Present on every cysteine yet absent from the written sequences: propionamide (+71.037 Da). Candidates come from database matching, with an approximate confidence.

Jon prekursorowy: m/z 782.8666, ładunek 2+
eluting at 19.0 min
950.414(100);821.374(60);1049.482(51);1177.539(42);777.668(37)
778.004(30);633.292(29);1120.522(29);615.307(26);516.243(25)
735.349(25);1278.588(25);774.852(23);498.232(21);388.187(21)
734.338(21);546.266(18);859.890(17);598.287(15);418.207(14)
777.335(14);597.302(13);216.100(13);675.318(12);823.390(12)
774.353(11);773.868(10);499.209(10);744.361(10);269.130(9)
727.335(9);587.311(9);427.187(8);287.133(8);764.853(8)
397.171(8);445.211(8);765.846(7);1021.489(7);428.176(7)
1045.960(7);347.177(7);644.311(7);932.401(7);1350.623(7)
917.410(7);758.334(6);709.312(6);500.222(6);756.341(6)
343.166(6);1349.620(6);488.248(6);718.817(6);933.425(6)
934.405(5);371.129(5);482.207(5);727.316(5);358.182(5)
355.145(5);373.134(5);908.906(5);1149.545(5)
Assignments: 950.414 y9 | 821.374 y8 | 1049.482 y10 | 1177.539 y12 | 633.292 y6 | 1120.522 y11 | 615.307 b7 | 516.243 b6 | 1278.588 y13 | 498.232 b6-H2O | 388.187 b4 | 734.338 y7 | 546.266 y5 | 598.287 b7-NH3 | 418.207 y4 | 597.302 b7-H2O | 216.100 b2 | 675.318 y14++ | 774.353 precursor-NH3++ | 773.868 precursor-H2O++ | 499.209 b6-NH3 | 744.361 b8 | 727.335 b8-NH3 | 587.311 a7 | 427.187 b5-H2O | 287.133 b3 | 445.211 b5 | 428.176 b5-NH3 | 932.401 y9-H2O | 1350.623 y14 M+1 | 1349.620 y14 | 488.248 a6
Best hit: TNATGAVESTSQAGDR
Estimated confidence: firm, 99%
Chemical formula: C60H101N21O28
Calculated monoisotopic mass: 1563.7125 Da
Intensity explained: 68%
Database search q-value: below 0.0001
Termini: one end was not made by the enzyme
Order taken from the database: T1-N2, A13-R16

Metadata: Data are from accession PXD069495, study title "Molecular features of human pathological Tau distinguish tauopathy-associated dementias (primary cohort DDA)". Sample from Homo sapiens. Sample conditions: material: cerebral cortex; clinical group: Alzheimer disease; extract: sarkosyl-insoluble fraction. Peptides were produced with trypsin as the protease. Instrument used: timsTOF Pro.